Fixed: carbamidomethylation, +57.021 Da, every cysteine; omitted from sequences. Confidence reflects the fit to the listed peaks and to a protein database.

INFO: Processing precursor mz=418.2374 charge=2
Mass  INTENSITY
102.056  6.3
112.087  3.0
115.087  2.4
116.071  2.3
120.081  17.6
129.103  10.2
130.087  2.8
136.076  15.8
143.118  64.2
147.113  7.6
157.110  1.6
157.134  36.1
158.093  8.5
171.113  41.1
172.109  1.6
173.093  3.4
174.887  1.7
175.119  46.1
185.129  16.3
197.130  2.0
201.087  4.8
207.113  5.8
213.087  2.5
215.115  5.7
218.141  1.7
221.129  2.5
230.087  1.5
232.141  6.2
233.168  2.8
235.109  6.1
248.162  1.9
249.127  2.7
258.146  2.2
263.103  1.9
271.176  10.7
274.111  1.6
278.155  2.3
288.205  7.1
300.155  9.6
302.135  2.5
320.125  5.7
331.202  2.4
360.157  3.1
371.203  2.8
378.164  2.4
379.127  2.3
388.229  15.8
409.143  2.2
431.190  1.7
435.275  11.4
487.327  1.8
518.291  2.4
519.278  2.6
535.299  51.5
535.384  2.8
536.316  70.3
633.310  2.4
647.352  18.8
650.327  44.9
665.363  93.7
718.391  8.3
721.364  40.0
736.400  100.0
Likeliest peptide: VAETFLR (0.99)
Modified residues: none | Elemental formula: C38H62N10O11 | Monoisotopic mass: 834.4600 Da | Mass error: +0.4 ppm | Intensity explained: 62% | Bond coverage: 6 of 6 | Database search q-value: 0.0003 | Measured neutral mass: 834.460 Da
Explained peaks:
102.06  imm. E
112.09  imm. R-NH3
120.08  imm. F
143.12  a2
157.11  y1-H2O
158.09  y1-NH3
171.11  b2
173.09  int(AE-CO)
175.12  y1
201.09  int(AE)
271.18  y2-NH3
288.21  y2
300.16  b3
302.14  int(AET)
360.16  int(ETF-H2O)
378.16  int(ETF)
435.28  y3
536.32  y4
647.35  y5-H2O
665.36  y5
718.39  y6-H2O
736.40  y6

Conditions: The proteins had been digested by trypsin. The experiment used Q Exactive as its mass spectrometer.